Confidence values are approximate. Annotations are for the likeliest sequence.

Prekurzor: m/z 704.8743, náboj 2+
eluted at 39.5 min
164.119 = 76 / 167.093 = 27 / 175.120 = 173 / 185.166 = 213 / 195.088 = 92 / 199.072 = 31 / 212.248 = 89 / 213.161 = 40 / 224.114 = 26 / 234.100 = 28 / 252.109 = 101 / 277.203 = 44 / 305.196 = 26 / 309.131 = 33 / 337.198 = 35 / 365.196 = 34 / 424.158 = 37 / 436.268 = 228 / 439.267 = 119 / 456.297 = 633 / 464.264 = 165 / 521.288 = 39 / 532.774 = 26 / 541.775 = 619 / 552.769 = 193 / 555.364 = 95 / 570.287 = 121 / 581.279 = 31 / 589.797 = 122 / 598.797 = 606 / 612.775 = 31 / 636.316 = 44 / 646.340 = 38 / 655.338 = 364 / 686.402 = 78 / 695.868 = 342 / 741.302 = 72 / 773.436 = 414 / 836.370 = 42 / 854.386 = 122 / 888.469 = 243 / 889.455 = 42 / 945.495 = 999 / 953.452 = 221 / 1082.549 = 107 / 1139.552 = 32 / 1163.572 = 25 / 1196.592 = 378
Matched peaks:
* 175.120 = y1
* 456.297 = y4
* 555.364 = y5
* 686.402 = y6
* 773.436 = y7
* 888.469 = y8
* 945.495 = y9
* 1082.549 = y10
* 541.775 = y10^2+
* 1139.552 = y11
* 570.287 = y11^2+
* 1196.592 = y12
* 598.797 = y12^2+
* 655.338 = y13^2+
* 213.161 = b2
* 464.264 = b5
* 521.288 = b6
* 636.316 = b7
* 854.386 = b9
* 953.452 = b10
* 439.267 = y4-17
* 532.774 = y10-18^2+
* 589.797 = y12-18^2+
* 646.340 = y13-18^2+
* 836.370 = b9-18
* 185.166 = a2
* 436.268 = a5
* 695.868 = precursor-18^2+
* 167.093 = internal GH-28
* 195.088 = internal GH
* 252.109 = internal GGH
* 309.131 = internal GGHG
* 365.196 = internal LGGH
Top candidate: VLGGHGDSMVPLAR
Reliability: 0.99
Chemical formula: C60H101N19O18S
Monoisotopic mass: 1407.7293 Da
Matched intensity: 90%
Cleavages seen: 11 of 13
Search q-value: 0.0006
Taxon: Brucella abortus
Measured neutral mass: 1407.734 Da
Cleavage: one end was not made by the enzyme
Residues whose order the peaks leave open: P11-A13

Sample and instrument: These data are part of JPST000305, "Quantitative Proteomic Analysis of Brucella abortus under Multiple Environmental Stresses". This sample is of Brucella abortus origin. Sample details: strain: 104-M; material: cells. The peptides result from digestion with trypsin. For these measurements the instrument was Q Exactive.